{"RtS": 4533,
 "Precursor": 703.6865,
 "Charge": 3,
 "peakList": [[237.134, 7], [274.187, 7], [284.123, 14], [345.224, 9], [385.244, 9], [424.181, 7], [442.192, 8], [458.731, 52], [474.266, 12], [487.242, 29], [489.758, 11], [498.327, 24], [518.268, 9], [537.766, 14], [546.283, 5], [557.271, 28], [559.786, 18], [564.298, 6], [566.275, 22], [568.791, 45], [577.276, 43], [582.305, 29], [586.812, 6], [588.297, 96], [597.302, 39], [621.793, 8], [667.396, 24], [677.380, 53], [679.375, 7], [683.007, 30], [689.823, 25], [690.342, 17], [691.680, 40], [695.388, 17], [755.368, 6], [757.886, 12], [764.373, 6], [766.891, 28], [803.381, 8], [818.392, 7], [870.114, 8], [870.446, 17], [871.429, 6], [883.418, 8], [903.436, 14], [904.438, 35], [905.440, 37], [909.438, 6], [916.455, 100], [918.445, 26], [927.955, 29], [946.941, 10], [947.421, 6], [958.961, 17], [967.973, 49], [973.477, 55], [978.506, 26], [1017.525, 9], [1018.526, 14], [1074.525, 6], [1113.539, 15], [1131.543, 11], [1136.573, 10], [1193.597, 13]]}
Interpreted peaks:
y2+ +VR 274.187
y3+ +A 345.224
y4+ +E 474.266
y5+ +C 577.276
y8+ +PEI 916.455
y8++ 458.731
y9+ +G 973.477
y9++ 487.242
y10+ +T 1074.525
y10++ 537.766
y11+ +G 1131.543
y11++ 566.275
y15++ 764.373
b2+ +HV 237.134
b5+ +ITM 582.305
b6+ +L 695.388
b9+ +PGE 978.506
b9++ 489.758
b10++ +G 518.268
b11+ +T 1136.573
b11++ 568.791
b12+ +G 1193.597
b12++ 597.302
b15++ +PEI 766.891
b16++ +C 818.392
b19++ +EAV 967.973
y11-H2O+ 1113.539
y11-H2O++ 557.271
y12-H2O++ 621.793
y15-H2O++ 755.368
y18-H2O++ 927.955
b5-H2O+ 564.298
b6-H2O+ 677.380
b10-H2O+ 1017.525
b11-H2O++ 559.786
b12-H2O++ 588.297
b15-H2O++ 757.886
b18-H2O++ 909.438
b19-H2O++ 958.961
a6+ 667.396
internal-PGE 284.123
internal-PGEGT 442.192
Proposed peptide: HVITMLPGEGTGPEICEAVR (confidence 99%)
Modified residues: none | Chemical formula: C90H149N25O29S2 | Calculated monoisotopic mass: 2108.0394 Da | Precursor mass error: -0.8 ppm | Explained intensity: 74% | Backbone bonds with an ion: 12 of 19 | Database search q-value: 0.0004 | Order taken from the database: H1-V2, I3-M5, P7-E9, P13-I15

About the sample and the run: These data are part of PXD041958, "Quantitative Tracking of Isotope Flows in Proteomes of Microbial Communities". Chemoautotrophic acid mine drainage biofilms grown in laboratory bioreactors with (15NH4)2SO4 as nitrogen source; whole-cell protein extract digested and analysed by LC-MS/MS on an LTQ Orbitrap Velos with Orbitrap MS2. Experimental condition: organism: acid mine drainage microbial community; material: biofilm; time: time point 0; setting: laboratory bioreactor, 40 °C, aerobic. Cleaved with trypsin. Setup: LTQ Orbitrap Velos, CID.